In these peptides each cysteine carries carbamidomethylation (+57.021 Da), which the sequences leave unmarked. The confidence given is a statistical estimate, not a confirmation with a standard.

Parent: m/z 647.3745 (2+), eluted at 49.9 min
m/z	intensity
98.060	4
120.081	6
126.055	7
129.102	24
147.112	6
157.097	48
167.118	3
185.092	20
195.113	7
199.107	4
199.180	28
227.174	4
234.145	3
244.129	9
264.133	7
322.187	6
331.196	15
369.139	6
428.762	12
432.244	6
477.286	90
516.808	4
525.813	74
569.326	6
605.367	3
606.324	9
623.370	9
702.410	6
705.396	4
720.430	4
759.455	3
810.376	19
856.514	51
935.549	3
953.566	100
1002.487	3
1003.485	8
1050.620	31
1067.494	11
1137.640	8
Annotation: y1 +K at 147.11, y2 +S at 234.15, y3 +P at 331.20, y4 +T at 432.24, y7 +LTL at 759.46, y8 +P at 856.51, y8(2+) at 428.76, y9 +P at 953.57, y9(2+) at 477.29, y10 +P at 1050.62, y10(2+) at 525.81, y11 +S at 1137.64, y11(2+) at 569.33, b2 +GV at 157.10, b3 +S at 244.13, y9-H2O at 935.55, y10-H2O(2+) at 516.81, a2 at 129.10, internal-PP-CO at 167.12, internal-SP at 185.09, internal-PP at 195.11, internal-TP at 199.11
Possible identities: {"GVSPPPLTLTPSK": "99%"}
Chemical formula: C59H100N14O18 | Error: +0.3 ppm | Explained intensity: 79% | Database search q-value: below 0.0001 | Protein match: Endonuclease/exonuclease/phosphatase domain-containing protein (SMACR_03068, A0A8S8ZVZ4) | Protein positions: 40-52 | Organism: Sordaria macrospora | Measured neutral mass: 1292.734 Da | Order taken from the database: G1-V2, L7-L9

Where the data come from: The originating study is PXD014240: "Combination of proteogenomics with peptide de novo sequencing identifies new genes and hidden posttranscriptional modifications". The sample is from Sordaria macrospora. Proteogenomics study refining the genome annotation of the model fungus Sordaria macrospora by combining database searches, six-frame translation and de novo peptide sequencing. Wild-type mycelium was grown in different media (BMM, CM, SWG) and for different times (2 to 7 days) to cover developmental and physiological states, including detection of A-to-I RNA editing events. Conditions of this sample: strain: R19027 (wild type); genotype: wild type; genome: PRJNA391581; material: mycelium; time: 7 days; medium: BMM liquid medium; method: trypsin digestion, pH 8. The digesting enzyme was trypsin.